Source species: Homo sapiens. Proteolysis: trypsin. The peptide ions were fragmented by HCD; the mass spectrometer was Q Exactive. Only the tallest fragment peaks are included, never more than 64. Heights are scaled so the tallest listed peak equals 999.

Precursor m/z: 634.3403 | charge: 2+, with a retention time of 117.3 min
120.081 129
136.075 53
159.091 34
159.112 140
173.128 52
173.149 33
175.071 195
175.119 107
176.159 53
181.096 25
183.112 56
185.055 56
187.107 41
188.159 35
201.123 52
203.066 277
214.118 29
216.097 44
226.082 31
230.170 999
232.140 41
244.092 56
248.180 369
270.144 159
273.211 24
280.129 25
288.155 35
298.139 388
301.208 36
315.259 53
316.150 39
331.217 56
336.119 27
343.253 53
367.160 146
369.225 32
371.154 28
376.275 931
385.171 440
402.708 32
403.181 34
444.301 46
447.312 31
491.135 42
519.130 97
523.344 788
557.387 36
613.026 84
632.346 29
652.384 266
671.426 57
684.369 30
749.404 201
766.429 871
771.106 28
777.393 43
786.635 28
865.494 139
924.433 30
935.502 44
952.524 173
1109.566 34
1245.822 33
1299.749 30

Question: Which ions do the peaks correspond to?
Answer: 376.28 is y1; 523.34 is y2; 652.38 is y3; 766.43 is y4; 865.49 is y5; 952.52 is y6; 203.07 is b2; 316.15 is b3; 403.18 is b4; 749.40 is y4-NH3; 935.50 is y6-NH3; 185.06 is b2-H2O; 298.14 is b3-H2O; 385.17 is b4-H2O; 175.07 is a2; 288.16 is a3; 159.11 is internal-SV-CO; 173.13 is internal-SL-CO; 183.11 is internal-SL-H2O; 187.11 is internal-SV; 201.12 is internal-SL; 214.12 is internal-VN; 216.10 is internal-NE-CO; 226.08 is internal-NE-H2O; 244.09 is internal-NE; 120.08 is imm. F; 230.17 is whole tag

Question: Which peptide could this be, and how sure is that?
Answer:
1. DSLSVNEFK(tmt) - high

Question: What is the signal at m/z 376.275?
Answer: Peak at m/z 376.275, assigned y1: the last residue (K), charge 1+.

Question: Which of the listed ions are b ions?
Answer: b2, b3 and b4.